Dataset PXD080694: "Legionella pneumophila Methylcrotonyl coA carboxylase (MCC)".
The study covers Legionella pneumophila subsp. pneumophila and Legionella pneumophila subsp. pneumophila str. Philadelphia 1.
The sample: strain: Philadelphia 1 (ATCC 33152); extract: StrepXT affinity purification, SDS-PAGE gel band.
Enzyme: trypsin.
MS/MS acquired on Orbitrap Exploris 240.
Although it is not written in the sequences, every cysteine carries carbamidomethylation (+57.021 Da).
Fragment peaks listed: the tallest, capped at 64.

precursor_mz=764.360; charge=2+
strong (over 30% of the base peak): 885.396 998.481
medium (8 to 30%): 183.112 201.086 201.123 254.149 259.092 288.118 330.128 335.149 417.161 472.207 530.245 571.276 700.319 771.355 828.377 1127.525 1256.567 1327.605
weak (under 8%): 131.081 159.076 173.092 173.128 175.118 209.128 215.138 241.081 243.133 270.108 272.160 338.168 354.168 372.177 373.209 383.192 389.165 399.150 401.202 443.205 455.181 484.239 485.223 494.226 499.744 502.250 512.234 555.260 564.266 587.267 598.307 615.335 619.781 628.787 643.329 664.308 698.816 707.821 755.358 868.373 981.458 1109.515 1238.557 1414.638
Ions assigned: 131.081 SA-28 internal, 159.076 SA internal, 173.092 AE-28 internal, 173.128 a2, 175.118 y1, 183.112 b2-18, 201.086 AE internal, 201.123 b2, 215.138 EL-28 internal, 241.081 EE-18 internal, 243.133 EL internal, 254.149 b3-18, 259.092 EE internal, 270.108 SAE-18 internal, 272.160 b3, 288.118 SAE internal, 330.128 AEE internal, 335.149 y2, 354.168 EEL-18 internal, 372.177 EEL internal, 373.209 a4, 383.192 b4-18, 401.202 b4, 417.161 SAEE internal, 443.205 y8^2, 455.181 y3-17, 472.207 y3, 499.744 y9^2, 502.250 a5, 512.234 b5-18, 530.245 b5, 555.260 y10-18^2, 564.266 y10^2, 571.276 y4, 615.335 a6, 619.781 y11-18^2, 628.787 y11^2, 643.329 b6, 664.308 y12^2, 698.816 y13-18^2, 700.319 y5, 707.821 y13^2, 755.358 parent-18^2, 771.355 y6, 828.377 y7, 868.373 y8-17, 885.396 y8, 981.458 y9-17, 998.481 y9, 1109.515 y10-18, 1127.525 y10, 1238.557 y11-18, 1256.567 y11, 1327.605 y12, 1414.638 y13
Ranked matches:
* ISAEELGGAEVHCR (prob. 0.90)
Modified residues: only the fixed ones
Monoisotopic mass: 1526.7147 Da
Share of listed intensity explained: 97%
Cleavages seen: 13 of 13
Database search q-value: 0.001
Source protein: Propionyl CoA carboxylase beta subunit (lpg1827, Q5ZUH1)
Protein positions: 227-240
Protein's organism: Legionella pneumophila
Observed mass: 1526.705 Da
Residues the ladder does not order: none